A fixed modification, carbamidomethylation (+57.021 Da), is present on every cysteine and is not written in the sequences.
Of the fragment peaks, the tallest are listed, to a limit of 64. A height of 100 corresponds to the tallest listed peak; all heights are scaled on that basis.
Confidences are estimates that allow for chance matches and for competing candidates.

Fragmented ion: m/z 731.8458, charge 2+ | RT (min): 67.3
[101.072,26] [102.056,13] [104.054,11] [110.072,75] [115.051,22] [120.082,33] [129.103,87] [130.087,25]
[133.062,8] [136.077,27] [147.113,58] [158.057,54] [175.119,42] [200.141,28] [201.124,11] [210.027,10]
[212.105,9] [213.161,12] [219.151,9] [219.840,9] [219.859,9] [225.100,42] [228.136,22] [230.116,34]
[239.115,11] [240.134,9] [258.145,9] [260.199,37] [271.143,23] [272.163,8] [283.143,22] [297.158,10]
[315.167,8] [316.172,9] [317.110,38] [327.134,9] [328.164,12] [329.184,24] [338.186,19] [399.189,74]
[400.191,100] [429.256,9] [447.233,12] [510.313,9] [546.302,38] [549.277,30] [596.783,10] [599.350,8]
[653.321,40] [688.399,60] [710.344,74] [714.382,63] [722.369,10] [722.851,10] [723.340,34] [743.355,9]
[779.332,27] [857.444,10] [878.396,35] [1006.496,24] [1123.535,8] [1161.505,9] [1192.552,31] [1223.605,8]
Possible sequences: {"(carb)-NLGEKVDDCELK": 0.90}
Molecular formula: C59H99N17O24S; Calculated monoisotopic mass: 1461.6770 Da; Share of listed intensity explained: 34%; Bond coverage: 9 of 11; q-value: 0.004; Taxon: Nematostella vectensis; Neutral mass: 1461.677 Da; Residues whose order the peaks leave open: C9-E10
Labelled peaks:
102.056: immonium E
129.103: y1-H2O
130.087: y1-NH3
147.113: y1
158.057: b1
260.199: y2
271.143: b2
297.158: internal GEK-H2O
315.167: internal GEK
328.164: b3
549.277: y4
596.783: y10 2+
653.321: y11 2+
722.851: precursor-H2O 2+
723.340: precursor-NH3 2+
779.332: y6
878.396: y7
1006.496: y8
1192.552: y10

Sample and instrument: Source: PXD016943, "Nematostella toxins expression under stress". Sample species: Nematostella vectensis. Recorded for this sample: material: whole polyps (3 females pooled); strain: North Carolina population; treatment: control (20 °C, normal conditions). enzyme=trypsin. Note that the data were acquired on Q Exactive with HCD fragmentation.